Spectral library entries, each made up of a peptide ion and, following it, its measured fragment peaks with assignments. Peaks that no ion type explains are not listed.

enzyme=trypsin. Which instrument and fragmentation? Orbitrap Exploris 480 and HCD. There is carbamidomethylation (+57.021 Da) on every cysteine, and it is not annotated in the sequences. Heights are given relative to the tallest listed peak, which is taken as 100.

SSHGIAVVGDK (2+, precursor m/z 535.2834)
picco 110.071: 80 (imm(H))
picco 129.102: 31 (y1-H2O)
picco 130.086: 19 (y1-NH3)
picco 147.076: 7 (a2)
picco 147.112: 35 (y1)
picco 175.071: 7 (b2)
picco 195.087: 12 (internal HG)
picco 225.098: 10 (internal SH)
picco 242.149: 11 (internal GIA)
picco 262.139: 17 (y2)
picco 294.120: 13 (b3-H2O)
picco 308.171: 7 (internal HGI)
picco 312.130: 17 (b3)
picco 319.160: 41 (y3)
picco 341.217: 11 (internal GIAV)
picco 369.151: 25 (b4)
picco 418.229: 29 (y4)
picco 448.252: 100 (y9 2+)
picco 454.240: 6 (a5)
picco 482.234: 13 (b5)
picco 491.768: 16 (y10 2+)
picco 517.300: 9 (y5)
picco 526.281: 7 (p-H2O 2+)
picco 553.271: 20 (b6)
picco 588.334: 27 (y6)
picco 652.339: 20 (b7)
picco 701.420: 17 (y7)
picco 758.439: 85 (y8)
picco 895.500: 9 (y9)
Estimated confidence: 0.99

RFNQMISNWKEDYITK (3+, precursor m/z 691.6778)
picco 120.080: 18 (imm(F))
picco 129.102: 100 (y1-H2O)
picco 130.086: 39 (y1-NH3)
picco 136.075: 48 (imm(Y))
picco 147.112: 60 (y1)
picco 159.091: 73 (imm(W))
picco 230.150: 21 (y2-H2O)
picco 248.160: 76 (y2)
picco 524.306: 21 (y4)
picco 533.267: 20 (y8-NH3 2+)
picco 546.277: 88 (b4)
picco 649.321: 31 (a5)
picco 677.317: 91 (b5)
picco 686.003: 24 (p-NH3 3+)
picco 762.408: 26 (a6)
picco 768.376: 48 (y6)
picco 775.362: 54 (b12 2+)
picco 790.401: 66 (b6)
picco 856.894: 17 (b13 2+)
picco 877.431: 29 (b7)
picco 896.471: 48 (y7)
picco 991.475: 68 (b8)
picco 1082.549: 18 (y8)
picco 1149.558: 25 (a9)
picco 1177.553: 41 (b9)
picco 1283.624: 23 (y10)
Estimated confidence: 0.99

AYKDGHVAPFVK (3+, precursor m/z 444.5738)
picco 110.071: 17 (imm(H))
picco 120.081: 17 (imm(F))
picco 129.102: 100 (y1-H2O)
picco 130.086: 25 (y1-NH3)
picco 136.076: 38 (imm(Y))
picco 147.112: 36 (y1)
picco 207.113: 20 (a2)
picco 246.180: 8 (y2)
picco 490.301: 10 (y4)
picco 549.308: 6 (y10 2+)
picco 561.338: 8 (y5)
picco 672.310: 6 (b6)
Estimated confidence: 0.99

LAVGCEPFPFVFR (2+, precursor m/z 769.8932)
picco 120.081: 5 (imm(F))
picco 133.043: 5 (imm(C(cam)))
picco 157.133: 27 (a2)
picco 175.119: 12 (y1)
picco 185.128: 38 (b2)
picco 218.059: 7 (internal GC)
picco 284.196: 5 (b3)
picco 290.080: 6 (internal CE)
picco 317.127: 8 (internal VGC)
picco 322.187: 6 (y2)
picco 341.217: 3 (b4)
picco 347.101: 5 (internal GCE)
picco 446.171: 4 (internal VGCE)
picco 665.376: 22 (y5)
picco 812.450: 4 (y6)
picco 909.496: 100 (y7)
picco 1020.530: 5 (y8-H2O)
picco 1038.539: 22 (y8)
picco 1198.568: 12 (y9)
picco 1255.590: 54 (y10)
picco 1354.658: 10 (y11)
Estimated confidence: 0.99

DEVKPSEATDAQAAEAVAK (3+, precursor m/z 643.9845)
picco 129.102: 77 (y1-H2O)
picco 130.086: 13 (y1-NH3)
picco 147.113: 23 (y1)
picco 200.103: 18 (internal AQ)
picco 201.087: 11 (internal EA)
picco 217.082: 53 (a2)
picco 218.150: 32 (y2)
picco 245.077: 79 (b2)
picco 272.124: 19 (internal AAE)
picco 317.218: 15 (y3)
picco 343.161: 18 (internal AAEA)
picco 344.144: 19 (b3)
picco 385.171: 12 (internal PSEA)
picco 385.212: 16 (y8-H2O 2+)
picco 388.255: 19 (y4)
picco 442.228: 18 (internal KPSE)
picco 470.224: 14 (b9-H2O 2+)
picco 517.297: 21 (y5)
picco 527.737: 12 (b10-H2O 2+)
picco 536.741: 14 (b10 2+)
picco 588.335: 68 (y6)
picco 601.245: 17 (internal PSEATD)
picco 659.372: 100 (y7)
picco 770.405: 30 (y8-NH3)
picco 785.367: 32 (b7)
picco 787.431: 34 (y8)
picco 828.408: 15 (a8)
picco 856.403: 33 (b8)
picco 858.469: 21 (y9)
picco 957.452: 11 (b9)
picco 973.494: 19 (y10)
picco 1072.477: 30 (b10)
picco 1143.514: 12 (b11)
Estimated confidence: 0.99